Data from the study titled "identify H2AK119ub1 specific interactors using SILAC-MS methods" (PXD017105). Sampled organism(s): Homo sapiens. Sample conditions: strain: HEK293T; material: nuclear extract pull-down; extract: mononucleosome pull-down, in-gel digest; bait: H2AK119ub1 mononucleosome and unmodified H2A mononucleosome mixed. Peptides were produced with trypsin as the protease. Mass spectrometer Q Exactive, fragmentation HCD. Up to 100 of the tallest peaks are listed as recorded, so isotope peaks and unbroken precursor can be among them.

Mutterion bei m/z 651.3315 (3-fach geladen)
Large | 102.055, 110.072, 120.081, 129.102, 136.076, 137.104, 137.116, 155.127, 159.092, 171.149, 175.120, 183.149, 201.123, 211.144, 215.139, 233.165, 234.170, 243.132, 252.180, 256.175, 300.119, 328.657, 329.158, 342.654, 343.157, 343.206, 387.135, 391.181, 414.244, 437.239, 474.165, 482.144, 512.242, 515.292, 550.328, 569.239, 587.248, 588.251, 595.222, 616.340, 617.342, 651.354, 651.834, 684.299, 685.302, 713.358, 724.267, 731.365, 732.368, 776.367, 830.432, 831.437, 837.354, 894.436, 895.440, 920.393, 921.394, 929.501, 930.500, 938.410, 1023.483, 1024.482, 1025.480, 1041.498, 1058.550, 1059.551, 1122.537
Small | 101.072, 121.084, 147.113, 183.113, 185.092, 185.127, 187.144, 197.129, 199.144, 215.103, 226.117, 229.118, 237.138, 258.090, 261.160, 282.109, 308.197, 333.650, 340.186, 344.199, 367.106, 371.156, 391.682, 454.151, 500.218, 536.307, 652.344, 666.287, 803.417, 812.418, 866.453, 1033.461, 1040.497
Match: IPC(cam)ESPPLEVVDTTASTK(+8) (firm)
Mods: carbamidomethylation on C3 and a heavy SILAC label on K18 | Chemical formula: C77[13C]6H138N18[15N]2O31S | Explained intensity: 50% | Bonds covered: 14 of 17 | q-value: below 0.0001 | Species: Homo sapiens
Assigned peaks: 102.055 [imm. E] | 137.116 [y1-H2O] | 155.127 [y1] | 183.149 [a2] | 211.144 [b2] | 256.175 [y2] | 308.197 [internal PPL] | 340.186 [internal PLE] | 343.206 [y3] | 387.135 [internal PC(cam)E] | 414.244 [y4] | 437.239 [internal PPLE] | 474.165 [internal PC(cam)ES] | 500.218 [b4] | 515.292 [y5] | 536.307 [internal PPLEV] | 569.239 [b5-H2O] | 587.248 [b5] | 588.251 [b5+i] | 616.340 [y6] | 617.342 [y6+i] | 666.287 [b6-H2O] | 684.299 [b6] | 685.302 [b6+i] | 713.358 [y7-H2O] | 731.365 [y7] | 732.368 [y7+i] | 812.418 [y8-H2O] | 830.432 [y8] | 831.437 [y8+i] | 894.436 [b8] | 895.440 [b8+i] | 929.501 [y9] | 930.500 [y9+i] | 1023.483 [b9] | 1024.482 [b9+i] | 1025.480 [b9+2i] | 1058.550 [y10] | 1059.551 [y10+i] | 1122.537 [b10]